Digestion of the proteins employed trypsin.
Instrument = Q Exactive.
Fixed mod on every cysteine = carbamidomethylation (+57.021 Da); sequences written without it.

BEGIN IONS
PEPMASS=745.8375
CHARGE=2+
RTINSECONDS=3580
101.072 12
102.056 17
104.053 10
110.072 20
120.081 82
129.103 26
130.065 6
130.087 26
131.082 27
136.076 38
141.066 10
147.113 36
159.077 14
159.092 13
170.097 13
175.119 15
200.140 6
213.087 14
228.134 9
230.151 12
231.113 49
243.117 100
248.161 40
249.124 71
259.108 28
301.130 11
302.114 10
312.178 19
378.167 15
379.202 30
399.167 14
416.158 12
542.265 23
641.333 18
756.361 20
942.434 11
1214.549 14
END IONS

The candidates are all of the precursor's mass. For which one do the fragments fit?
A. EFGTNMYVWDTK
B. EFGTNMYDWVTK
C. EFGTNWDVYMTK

Candidate C. In terms of matched b and y ions, the counts are 4 for A, 4 for B and 8 for C.

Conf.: very high
Fragment annotation:
* 147.11 = y1
* 248.16 = y2
* 379.20 = y3
* 542.27 = y4
* 641.33 = y5
* 756.36 = y6
* 942.43 = y7
* 1214.55 = y10
* 129.10 = y1-H2O
* 130.09 = y1-NH3
* 230.15 = y2-H2O
* 259.11 = b2-H2O
* 102.06 = a1
* 249.12 = a2
* 131.08 = GT-CO internal
* 141.07 = GT-H2O internal
* 159.08 = GT internal
* 301.13 = NW internal
* 302.11 = WD internal
* 378.17 = DVY internal
* 416.16 = NWD internal
* 104.05 = Imm-M
* 120.08 = Imm-F
* 136.08 = Imm-Y
* 159.09 = Imm-W